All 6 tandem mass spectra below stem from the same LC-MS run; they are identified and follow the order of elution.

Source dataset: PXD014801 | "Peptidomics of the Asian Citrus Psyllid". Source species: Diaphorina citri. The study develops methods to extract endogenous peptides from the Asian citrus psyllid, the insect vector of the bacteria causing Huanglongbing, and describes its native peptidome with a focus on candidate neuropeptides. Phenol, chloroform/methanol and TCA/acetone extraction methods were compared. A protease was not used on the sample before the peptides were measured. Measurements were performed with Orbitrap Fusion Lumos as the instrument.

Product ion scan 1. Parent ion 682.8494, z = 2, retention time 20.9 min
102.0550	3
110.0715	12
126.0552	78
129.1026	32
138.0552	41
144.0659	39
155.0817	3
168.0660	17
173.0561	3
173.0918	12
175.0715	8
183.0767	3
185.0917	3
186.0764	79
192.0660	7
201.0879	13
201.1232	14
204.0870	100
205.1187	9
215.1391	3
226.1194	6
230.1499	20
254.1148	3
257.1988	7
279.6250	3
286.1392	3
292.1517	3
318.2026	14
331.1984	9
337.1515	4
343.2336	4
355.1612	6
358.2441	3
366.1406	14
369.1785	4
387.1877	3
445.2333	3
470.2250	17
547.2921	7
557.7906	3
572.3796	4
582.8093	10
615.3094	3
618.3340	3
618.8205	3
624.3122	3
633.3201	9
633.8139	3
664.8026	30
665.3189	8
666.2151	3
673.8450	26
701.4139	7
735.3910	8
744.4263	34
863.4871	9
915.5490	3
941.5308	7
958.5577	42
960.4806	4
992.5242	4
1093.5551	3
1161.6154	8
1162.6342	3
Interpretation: EAATEKSKDLSSV, 99%
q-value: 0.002
Taxon: Diaphorina citri
Ion assignments:
- 102.0550: a1
- 173.0918: a2
- 183.0767: b2-H2O
- 201.0879: b2
- 205.1187: y2
- 254.1148: b3-H2O
- 292.1517: y3
- 355.1612: b4-H2O
- 547.2921: y10(2+)
- 582.8093: y11(2+)
- 615.3094: b12-H2O(2+)
- 618.3340: y12(2+)
- 624.3122: b12(2+)
- 673.8450: parent-H2O(2+)
- 735.3910: y7
- 863.4871: y8
- 992.5242: y9

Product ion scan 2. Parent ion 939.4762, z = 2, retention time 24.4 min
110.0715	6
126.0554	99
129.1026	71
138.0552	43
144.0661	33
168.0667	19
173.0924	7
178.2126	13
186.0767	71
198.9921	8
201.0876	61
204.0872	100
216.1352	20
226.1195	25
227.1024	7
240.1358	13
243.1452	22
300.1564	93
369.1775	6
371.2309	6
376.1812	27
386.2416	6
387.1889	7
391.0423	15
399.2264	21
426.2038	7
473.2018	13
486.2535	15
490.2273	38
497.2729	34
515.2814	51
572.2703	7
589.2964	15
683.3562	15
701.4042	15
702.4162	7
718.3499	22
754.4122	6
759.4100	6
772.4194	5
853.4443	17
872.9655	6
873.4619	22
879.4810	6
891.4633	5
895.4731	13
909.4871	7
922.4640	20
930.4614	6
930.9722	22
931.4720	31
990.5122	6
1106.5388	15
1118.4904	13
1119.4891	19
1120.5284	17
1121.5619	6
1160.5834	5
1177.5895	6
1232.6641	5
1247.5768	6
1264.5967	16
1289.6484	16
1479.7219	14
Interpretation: AEVVSKSASSTLEVNKND, 99%
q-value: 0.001
Taxon: Diaphorina citri
Ion assignments:
- 173.0924: a2
- 201.0876: b2
- 300.1564: b3
- 371.2309: a4
- 376.1812: y3
- 399.2264: b4
- 473.2018: y4-NH3
- 486.2535: b5
- 490.2273: y4
- 572.2703: y5-NH3
- 589.2964: y5
- 718.3499: y6
- 754.4122: b8-H2O
- 772.4194: b8
- 872.9655: b17(2+)
- 930.4614: parent-H2O(2+)
- 930.9722: parent-NH3(2+)
- 931.4720: parent-NH3(2+) M+1
- 1106.5388: y10
- 1177.5895: y11
- 1247.5768: y12-NH3
- 1264.5967: y12
- 1289.6484: b13
- 1479.7219: y14

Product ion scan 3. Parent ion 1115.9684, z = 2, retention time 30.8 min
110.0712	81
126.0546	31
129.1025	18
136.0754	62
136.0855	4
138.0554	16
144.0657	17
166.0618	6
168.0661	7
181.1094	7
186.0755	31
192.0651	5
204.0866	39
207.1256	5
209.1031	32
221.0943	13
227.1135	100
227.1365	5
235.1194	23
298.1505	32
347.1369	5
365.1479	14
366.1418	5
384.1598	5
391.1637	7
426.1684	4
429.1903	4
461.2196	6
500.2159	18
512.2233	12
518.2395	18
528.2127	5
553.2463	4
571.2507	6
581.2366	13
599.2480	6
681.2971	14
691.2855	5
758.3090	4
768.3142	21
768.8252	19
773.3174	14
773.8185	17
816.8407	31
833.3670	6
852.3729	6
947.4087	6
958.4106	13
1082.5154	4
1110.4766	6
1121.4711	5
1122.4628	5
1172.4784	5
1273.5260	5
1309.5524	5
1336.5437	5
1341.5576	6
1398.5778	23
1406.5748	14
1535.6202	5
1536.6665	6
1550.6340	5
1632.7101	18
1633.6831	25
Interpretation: SGYGYAPHGGYYGGYYGYAHA, 99%
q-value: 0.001
Ion assignments:
- 110.0712: imm H
- 136.0754: imm Y
- 207.1256: internal PH-CO
- 209.1031: y2-H2O
- 221.0943: internal GY
- 227.1135: y2
- 235.1194: internal PH
- 298.1505: y3
- 347.1369: b4-H2O
- 365.1479: b4
- 384.1598: internal YGY
- 429.1903: internal GYAH
- 461.2196: y4
- 500.2159: a5
- 512.2233: internal PHGGY
- 518.2395: y5
- 528.2127: b5
- 571.2507: a6
- 581.2366: b6-H2O
- 599.2480: b6
- 681.2971: y6
- 768.3142: y14(2+)
- 816.8407: y15(2+)
- 833.3670: b8
- 852.3729: y16(2+)
- 947.4087: b10
- 958.4106: y9
- 1110.4766: b11
- 1121.4711: y10
- 1273.5260: b12
- 1341.5576: y12
- 1398.5778: y13
- 1535.6202: y14
- 1550.6340: b15
- 1632.7101: y15

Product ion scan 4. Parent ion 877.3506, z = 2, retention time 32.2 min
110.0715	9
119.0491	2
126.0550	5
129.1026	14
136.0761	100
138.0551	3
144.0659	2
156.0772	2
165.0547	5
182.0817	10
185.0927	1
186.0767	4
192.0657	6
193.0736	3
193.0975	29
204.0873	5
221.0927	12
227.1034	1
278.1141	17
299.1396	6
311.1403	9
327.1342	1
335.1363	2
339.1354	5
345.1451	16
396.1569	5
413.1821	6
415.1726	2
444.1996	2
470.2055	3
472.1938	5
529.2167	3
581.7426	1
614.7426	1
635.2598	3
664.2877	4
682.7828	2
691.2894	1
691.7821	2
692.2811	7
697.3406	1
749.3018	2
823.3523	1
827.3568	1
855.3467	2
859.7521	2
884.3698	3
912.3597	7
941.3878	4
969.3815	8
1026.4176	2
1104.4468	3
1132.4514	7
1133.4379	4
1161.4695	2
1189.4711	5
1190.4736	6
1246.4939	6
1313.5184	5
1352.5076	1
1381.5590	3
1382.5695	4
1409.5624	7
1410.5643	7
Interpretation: GYGYGGYGHGYGGYYY, 99%
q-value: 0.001
Taxon: Diaphorina citri
Ion assignments:
- 110.0715: imm H
- 136.0761: imm Y
- 182.0817: y1
- 193.0975: a2
- 221.0927: b2
- 278.1141: b3
- 327.1342: y2-H2O
- 335.1363: internal GYGG
- 345.1451: y2
- 415.1726: internal GYGH
- 614.7426: b13-H2O(2+)
- 884.3698: a9
- 912.3597: b9
- 941.3878: a10
- 969.3815: b10
- 1132.4514: b11
- 1161.4695: a12
- 1189.4711: b12
- 1190.4736: b12 M+1
- 1246.4939: b13
- 1313.5184: y12
- 1381.5590: a14
- 1382.5695: a14 M+1
- 1409.5624: b14
- 1410.5643: b14 M+1

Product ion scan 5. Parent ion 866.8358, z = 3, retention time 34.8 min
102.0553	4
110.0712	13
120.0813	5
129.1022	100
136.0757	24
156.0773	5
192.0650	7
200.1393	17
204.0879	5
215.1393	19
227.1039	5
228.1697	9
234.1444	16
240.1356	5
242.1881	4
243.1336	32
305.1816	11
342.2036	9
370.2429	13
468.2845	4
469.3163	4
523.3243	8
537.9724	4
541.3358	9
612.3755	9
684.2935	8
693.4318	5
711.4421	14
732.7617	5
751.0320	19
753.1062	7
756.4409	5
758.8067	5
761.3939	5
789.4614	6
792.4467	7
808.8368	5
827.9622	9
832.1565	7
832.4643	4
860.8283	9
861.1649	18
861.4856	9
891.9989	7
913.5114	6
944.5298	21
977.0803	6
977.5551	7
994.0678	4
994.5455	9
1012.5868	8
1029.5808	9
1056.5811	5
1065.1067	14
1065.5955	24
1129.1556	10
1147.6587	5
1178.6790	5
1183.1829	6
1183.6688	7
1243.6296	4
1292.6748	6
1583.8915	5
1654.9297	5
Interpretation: ELVKAAVPELKKNIAKGEEFVAKS, 90%
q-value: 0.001
Taxon: Diaphorina citri
Ion assignments:
- 102.0553: a1
- 120.0813: imm F
- 215.1393: a2
- 234.1444: y2
- 243.1336: b2
- 305.1816: y3
- 342.2036: b3
- 370.2429: internal VKAA
- 468.2845: internal PELK
- 523.3243: b5-H2O
- 541.3358: b5
- 612.3755: b6
- 693.4318: b7-H2O
- 711.4421: b7
- 753.1062: y21(3+)
- 860.8283: parent-H2O(3+)
- 861.1649: parent-NH3(3+)
- 944.5298: y17(2+)
- 994.0678: y18(2+)
- 1029.5808: y19(2+)
- 1056.5811: y20-NH3(2+)
- 1065.1067: y20(2+)
- 1129.1556: y21(2+)
- 1147.6587: b21(2+)
- 1178.6790: y22(2+)
- 1183.1829: b22(2+)
- 1292.6748: y12

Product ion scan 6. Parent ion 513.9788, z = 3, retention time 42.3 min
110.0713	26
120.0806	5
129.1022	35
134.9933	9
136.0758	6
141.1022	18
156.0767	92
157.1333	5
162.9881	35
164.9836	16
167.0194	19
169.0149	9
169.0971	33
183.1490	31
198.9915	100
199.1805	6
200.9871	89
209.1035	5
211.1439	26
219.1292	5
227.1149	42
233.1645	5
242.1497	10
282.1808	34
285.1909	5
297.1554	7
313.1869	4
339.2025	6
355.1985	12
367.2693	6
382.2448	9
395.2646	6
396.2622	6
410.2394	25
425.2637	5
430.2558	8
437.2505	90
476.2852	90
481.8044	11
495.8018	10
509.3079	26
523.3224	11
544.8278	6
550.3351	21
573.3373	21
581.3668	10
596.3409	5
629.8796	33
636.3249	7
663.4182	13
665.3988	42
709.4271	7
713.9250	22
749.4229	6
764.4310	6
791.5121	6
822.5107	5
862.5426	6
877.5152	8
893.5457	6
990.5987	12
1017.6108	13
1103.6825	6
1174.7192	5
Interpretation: LPALGAPEKLIPIAH, 99%
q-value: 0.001
Ion assignments:
- 110.0713: imm H
- 141.1022: internal PA-CO
- 156.0767: y1
- 169.0971: internal PA
- 183.1490: a2
- 209.1035: y2-H2O
- 211.1439: b2
- 219.1292: y4(2+)
- 227.1149: y2
- 242.1497: internal ALG
- 282.1808: b3
- 313.1869: internal ALGA
- 339.2025: internal PALG
- 355.1985: internal PEK
- 367.2693: a4
- 395.2646: b4
- 396.2622: y7(2+)
- 410.2394: internal PALGA
- 430.2558: b9-H2O(2+)
- 437.2505: y4
- 476.2852: y14(3+)
- 495.8018: b10(2+)
- 509.3079: y9(2+)
- 523.3224: b6
- 544.8278: y10(2+)
- 550.3351: y5
- 573.3373: y11(2+)
- 581.3668: internal PEKLI
- 629.8796: y12(2+)
- 663.4182: y6
- 665.3988: y13(2+)
- 713.9250: y14(2+)
- 749.4229: b8
- 791.5121: y7
- 877.5152: b9
- 990.5987: b10
- 1017.6108: y9
- 1103.6825: b11